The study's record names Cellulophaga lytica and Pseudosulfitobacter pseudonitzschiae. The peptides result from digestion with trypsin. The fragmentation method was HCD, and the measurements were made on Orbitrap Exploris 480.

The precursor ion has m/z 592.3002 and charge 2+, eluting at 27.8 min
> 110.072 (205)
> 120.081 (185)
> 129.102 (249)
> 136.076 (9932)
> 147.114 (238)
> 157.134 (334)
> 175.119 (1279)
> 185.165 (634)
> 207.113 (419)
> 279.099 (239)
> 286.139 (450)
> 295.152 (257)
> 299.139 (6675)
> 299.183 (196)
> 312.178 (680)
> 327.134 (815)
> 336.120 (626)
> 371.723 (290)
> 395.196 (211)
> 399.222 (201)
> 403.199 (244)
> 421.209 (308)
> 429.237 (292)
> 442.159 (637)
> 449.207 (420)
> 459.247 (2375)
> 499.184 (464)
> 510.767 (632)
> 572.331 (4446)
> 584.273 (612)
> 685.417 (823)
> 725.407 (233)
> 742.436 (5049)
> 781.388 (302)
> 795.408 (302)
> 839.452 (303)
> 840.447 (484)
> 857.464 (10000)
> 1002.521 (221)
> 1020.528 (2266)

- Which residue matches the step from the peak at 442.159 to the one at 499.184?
  The distance between the peaks is 57.025, which fits the residue mass of glycine (G), 57.021.

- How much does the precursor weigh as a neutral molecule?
  1182.586 Da; that is (m/z − 1.00728) times 2.

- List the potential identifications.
  YYDGIIFHR [0.99]

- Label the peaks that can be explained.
  175.119 [y1], 312.178 [y2], 459.247 [y3], 572.331 [y4], 685.417 [y5], 742.436 [y6], 371.723 [y6^2], 857.464 [y7], 429.237 [y7^2], 1020.528 [y8], 510.767 [y8^2], 327.134 [b2], 442.159 [b3], 499.184 [b4], 295.152 [y2-NH3], 725.407 [y6-NH3], 839.452 [y7-H2O], 1002.521 [y8-H2O], 299.139 [a2], 279.099 [YD internal], 286.139 [DGI internal], 336.120 [YDG internal], 399.222 [DGII internal], 449.207 [YDGI internal], 110.072 [imm(H)], 120.081 [imm(F)], 136.076 [imm(Y)]

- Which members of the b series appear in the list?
  b2, b3 and b4.